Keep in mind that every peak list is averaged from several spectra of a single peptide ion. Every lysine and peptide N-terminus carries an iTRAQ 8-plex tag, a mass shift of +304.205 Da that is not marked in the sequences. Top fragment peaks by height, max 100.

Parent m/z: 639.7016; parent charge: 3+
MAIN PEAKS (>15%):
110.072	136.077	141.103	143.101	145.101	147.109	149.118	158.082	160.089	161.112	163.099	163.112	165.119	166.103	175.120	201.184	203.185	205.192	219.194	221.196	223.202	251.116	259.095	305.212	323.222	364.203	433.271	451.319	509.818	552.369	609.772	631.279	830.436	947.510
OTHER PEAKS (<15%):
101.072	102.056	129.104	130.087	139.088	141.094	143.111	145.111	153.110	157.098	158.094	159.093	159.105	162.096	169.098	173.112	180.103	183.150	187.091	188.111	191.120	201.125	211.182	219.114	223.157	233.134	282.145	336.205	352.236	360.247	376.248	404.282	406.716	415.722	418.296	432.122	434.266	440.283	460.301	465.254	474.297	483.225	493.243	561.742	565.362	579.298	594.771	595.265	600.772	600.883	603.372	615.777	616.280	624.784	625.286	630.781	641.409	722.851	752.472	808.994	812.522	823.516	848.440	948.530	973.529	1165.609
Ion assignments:
y1: 451.319
y2: 552.369
y4: 752.472
y5: 823.516
b1: 433.271
b6: 848.440
b7: 947.510
b9: 1165.609
b6-H2O: 830.436
Q immonium: 101.072
tag ion: 305.212
Putative peptide: QPSGSSVFALSTK (prob. 0.90)
Calculated monoisotopic mass: 1916.0829 Da | Intensity explained: 17% | Cleavages seen: 7 of 12 | Species: Escherichia coli

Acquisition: Derived from Escherichia coli. The spectra were recorded with HCD fragmentation.